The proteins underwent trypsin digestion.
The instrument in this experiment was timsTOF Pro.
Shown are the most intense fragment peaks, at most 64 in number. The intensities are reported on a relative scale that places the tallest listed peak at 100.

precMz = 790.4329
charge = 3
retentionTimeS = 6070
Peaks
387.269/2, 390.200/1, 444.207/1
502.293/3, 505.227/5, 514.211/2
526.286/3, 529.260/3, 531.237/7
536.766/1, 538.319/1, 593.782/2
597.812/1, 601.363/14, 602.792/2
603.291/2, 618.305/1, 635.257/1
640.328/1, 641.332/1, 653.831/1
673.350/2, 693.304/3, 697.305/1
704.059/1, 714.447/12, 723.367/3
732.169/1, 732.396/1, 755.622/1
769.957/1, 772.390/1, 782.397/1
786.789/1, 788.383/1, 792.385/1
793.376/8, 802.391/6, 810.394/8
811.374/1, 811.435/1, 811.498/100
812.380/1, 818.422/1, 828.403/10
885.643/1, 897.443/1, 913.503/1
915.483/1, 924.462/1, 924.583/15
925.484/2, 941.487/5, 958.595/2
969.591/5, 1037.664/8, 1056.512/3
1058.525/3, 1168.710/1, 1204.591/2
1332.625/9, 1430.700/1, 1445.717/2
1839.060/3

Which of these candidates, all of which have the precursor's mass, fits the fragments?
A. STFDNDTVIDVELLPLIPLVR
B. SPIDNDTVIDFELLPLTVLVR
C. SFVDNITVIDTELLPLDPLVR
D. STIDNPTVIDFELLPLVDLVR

The answer is STIDNPTVIDFELLPLVDLVR, option D. b and y ions matched in the spectrum: 1 for A, 1 for B, 1 for C and 14 for D.

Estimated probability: 0.99
Peak annotations: 387.269 [y(3)]; 390.200 [int(FEL)]; 444.207 [int(TIDN)]; 502.293 [y(4)]; 505.227 [int(IDFE)]; 514.211 [b(5)-17]; 526.286 [int(PTVID)]; 531.237 [b(5)]; 538.319 [int(PLVDL)]; 601.363 [y(5)]; 673.350 [int(PTVIDF)]; 714.447 [y(6)]; 810.394 [b(8)-18]; 811.374 [b(8)-17]; 811.498 [y(7)]; 812.380 [b(8)-17 isotope]; 828.403 [b(8)]; 924.462 [b(9)-17]; 924.583 [y(8)]; 941.487 [b(9)]; 1037.664 [y(9)]; 1056.512 [b(10)]; 1332.625 [b(12)]; 1445.717 [b(13)]; 1839.060 [y(16)]